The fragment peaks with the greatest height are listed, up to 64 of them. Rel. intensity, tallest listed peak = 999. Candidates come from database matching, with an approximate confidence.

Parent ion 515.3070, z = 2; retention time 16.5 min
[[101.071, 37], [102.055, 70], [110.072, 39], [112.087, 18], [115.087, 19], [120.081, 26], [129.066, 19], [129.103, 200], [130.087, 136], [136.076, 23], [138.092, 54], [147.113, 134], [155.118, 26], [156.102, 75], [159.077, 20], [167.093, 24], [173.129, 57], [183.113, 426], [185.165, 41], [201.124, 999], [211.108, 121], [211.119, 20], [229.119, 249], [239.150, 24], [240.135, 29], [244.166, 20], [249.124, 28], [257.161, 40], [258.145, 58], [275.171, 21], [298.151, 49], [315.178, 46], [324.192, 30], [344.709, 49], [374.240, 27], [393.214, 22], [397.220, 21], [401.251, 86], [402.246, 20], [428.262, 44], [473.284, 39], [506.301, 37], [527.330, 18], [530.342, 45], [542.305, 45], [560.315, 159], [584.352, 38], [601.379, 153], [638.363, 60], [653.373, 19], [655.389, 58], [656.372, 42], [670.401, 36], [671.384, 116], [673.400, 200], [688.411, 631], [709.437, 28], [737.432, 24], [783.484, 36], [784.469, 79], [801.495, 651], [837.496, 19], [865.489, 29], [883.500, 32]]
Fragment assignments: y1 at 147.113, y2 at 275.171, y3 at 374.240, y4 at 530.342, y5 at 601.379, y6 at 688.411, y6^2 at 344.709, y7 at 801.495, y7^2 at 401.251, b2 at 229.119, b6 at 656.372, b8 at 883.500, y1-18 at 129.103, y1-17 at 130.087, y2-17 at 258.145, y4-17^2 at 257.161, y5-17 at 584.352, y6-18 at 670.401, y6-17 at 671.384, y7-18 at 783.484, y7-17 at 784.469, b2-18 at 211.108, b3-18 at 324.192, b6-18 at 638.363, b7-18 at 737.432, b8-18 at 865.489, a1 at 102.055, a2 at 201.124, precursor-18^2 at 506.301, int. SA at 159.077, int. SAR at 315.178, int. LSAR at 428.262, immonium Q at 101.071, immonium R-17 at 112.087
Peptide call: EVLSARVQK
Probability: 99%
Modifications: none; Formula: C44H80N14O14; Calculated monoisotopic mass: 1028.5978 Da; Bond coverage: 7 of 8

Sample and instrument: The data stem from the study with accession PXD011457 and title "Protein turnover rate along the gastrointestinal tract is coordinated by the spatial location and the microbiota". In terms of species, the sample is from Mus musculus. Recorded for this sample: fraction: SAX fraction pH 11. The peptides come from proteins digested with trypsin. MS2 fragmentation method: HCD.